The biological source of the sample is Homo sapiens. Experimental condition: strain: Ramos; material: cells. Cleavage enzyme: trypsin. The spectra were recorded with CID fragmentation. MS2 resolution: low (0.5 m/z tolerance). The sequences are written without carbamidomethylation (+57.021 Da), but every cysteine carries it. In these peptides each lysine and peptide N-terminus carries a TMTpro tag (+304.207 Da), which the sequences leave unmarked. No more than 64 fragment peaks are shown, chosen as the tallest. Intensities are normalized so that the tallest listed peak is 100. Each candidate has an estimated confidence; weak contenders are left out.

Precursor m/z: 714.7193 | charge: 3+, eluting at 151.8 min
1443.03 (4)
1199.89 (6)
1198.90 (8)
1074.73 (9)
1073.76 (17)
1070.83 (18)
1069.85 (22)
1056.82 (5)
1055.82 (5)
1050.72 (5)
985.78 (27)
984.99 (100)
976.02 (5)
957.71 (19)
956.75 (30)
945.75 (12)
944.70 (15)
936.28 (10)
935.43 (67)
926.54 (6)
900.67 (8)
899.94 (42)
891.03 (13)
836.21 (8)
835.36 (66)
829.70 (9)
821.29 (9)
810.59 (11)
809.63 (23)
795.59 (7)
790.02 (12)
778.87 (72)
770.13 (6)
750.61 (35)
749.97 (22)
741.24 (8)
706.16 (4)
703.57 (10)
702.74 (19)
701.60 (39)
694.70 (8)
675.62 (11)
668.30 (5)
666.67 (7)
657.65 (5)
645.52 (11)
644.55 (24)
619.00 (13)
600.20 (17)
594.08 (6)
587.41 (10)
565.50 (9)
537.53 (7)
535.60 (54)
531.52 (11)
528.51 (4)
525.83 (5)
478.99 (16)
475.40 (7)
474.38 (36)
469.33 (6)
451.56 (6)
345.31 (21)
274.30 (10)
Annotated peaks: 274.30 y2 +VR, 345.31 y3 +A, 474.38 y4 +E, 587.41 y5 +L, 644.55 y6 +G, 701.60 y7 +G, 829.70 y8 +Q, 944.70 y9 +D, 1073.76 y10 +E, 537.53 y10++, 594.08 y11++ +I, 531.52 b2 +LI, 694.70 b3 +Y, 809.63 b4 +D, 956.75 b5 +F, 478.99 b5++, 1069.85 b6 +I, 535.60 b6++, 1198.90 b7 +E, 600.20 b7++, 657.65 b8++ +D, 749.97 b10++ +QG, 778.87 b11++ +G, 835.36 b12++ +L, 899.94 b13++ +E, 935.43 b14++ +A, 984.99 b15++ +V, 528.51 y10-H2O++, 741.24 b10-H2O++, 666.67 a3, 475.40 y4 isotope, 645.52 y6 isotope, 702.74 y7 isotope, 810.59 b4 isotope, 945.75 y9 isotope, 957.71 b5 isotope, 1070.83 b6 isotope, 1074.73 y10 isotope, 1199.89 b7 isotope
Suggested sequence: LIYDFIEDQGGLEAVR (very high, 99%)
Elemental formula: C91[13C]7H153N21[15N]2O30
Calculated mass: 2141.1329 Da
Precursor mass error: +1.5 ppm
Intensity explained: 79%
Backbone bonds with an ion: 14 of 15
Protein match: Actin nucleation-promoting factor WAS (WAS, P42768)
Location: 289-304
Protein's organism: Homo sapiens